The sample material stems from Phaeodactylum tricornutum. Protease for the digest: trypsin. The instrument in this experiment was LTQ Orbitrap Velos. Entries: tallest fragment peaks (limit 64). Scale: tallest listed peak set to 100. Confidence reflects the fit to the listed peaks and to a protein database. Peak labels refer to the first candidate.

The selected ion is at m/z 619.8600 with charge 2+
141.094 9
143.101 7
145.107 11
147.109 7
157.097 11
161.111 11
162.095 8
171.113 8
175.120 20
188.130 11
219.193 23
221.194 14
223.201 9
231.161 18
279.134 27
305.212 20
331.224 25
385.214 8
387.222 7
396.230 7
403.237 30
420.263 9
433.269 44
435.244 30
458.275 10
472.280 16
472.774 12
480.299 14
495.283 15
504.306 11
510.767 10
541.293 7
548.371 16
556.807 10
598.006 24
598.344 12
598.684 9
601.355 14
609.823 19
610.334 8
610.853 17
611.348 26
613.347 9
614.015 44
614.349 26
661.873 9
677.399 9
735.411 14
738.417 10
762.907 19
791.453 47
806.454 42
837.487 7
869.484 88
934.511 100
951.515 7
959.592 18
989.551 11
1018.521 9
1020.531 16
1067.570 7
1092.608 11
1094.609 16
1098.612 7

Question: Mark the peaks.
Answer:
| m/z | ion |
|---|---|
| 175.120 | y1 |
| 735.411 | y6 |
| 806.454 | y7 |
| 433.269 | b1 |
| 504.306 | b2 |
| 738.417 | b4 |
| 837.487 | b5 |
| 951.515 | b6 |
| 385.214 | y3-17 |
| 934.511 | b6-17 |
| 610.853 | parent-18(2+) |
| 611.348 | parent-17(2+) |
| 305.212 | tag ion |

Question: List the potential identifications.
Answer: [+304.2054]-QAYAVNIR (secure)

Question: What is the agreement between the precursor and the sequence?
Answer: Using the theoretical m/z of 619.8616, one obtains an error of -2.5 ppm.